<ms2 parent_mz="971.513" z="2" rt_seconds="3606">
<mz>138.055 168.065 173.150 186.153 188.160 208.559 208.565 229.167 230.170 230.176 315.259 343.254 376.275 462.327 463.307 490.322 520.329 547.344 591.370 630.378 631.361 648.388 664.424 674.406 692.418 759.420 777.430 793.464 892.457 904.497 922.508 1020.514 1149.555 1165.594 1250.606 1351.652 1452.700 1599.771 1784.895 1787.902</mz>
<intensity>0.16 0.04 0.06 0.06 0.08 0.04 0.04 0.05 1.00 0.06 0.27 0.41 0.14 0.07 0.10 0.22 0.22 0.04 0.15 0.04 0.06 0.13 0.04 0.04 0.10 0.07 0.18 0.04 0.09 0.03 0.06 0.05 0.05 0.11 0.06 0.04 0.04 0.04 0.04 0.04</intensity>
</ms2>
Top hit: (tmt)-LFTTTEQDEQGSK(tmt), 0.99
Modifications: a TMT 6/10/11-plex tag on the N-terminus and a TMT 6/10/11-plex tag on K13
Calculated monoisotopic mass: 1941.0097 Da
Intensity explained: 84%
Source protein: Inositol 1,4,5-trisphosphate-gated calcium channel ITPR3 (ITPR3, Q14573)
Taxon: Homo sapiens
Measured neutral mass: 1941.011 Da
Residues the ladder does not order: none
Labelled peaks:
230.170: intact tag
315.259: a1
343.254: b1
376.275: y1
462.327: a2
463.307: y2
490.322: b2
520.329: y3
591.370: b3
630.378: y4-H2O
631.361: y4-NH3
648.388: y4
664.424: a4
674.406: b4-H2O
692.418: b4
759.420: y5-H2O
777.430: y5
793.464: b5
892.457: y6
904.497: b6-H2O
922.508: b6
1020.514: y7
1149.555: y8
1165.594: b8
1250.606: y9
1351.652: y10
1452.700: y11
1599.771: y12

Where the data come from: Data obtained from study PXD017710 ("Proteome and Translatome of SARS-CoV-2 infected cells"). The material is from Homo sapiens. Conditions of this sample: run type: fraction series; material: cells; fraction: 3. The peptides result from digestion with trypsin. Spectra were acquired by HCD fragmentation; the instrument was Q Exactive HF.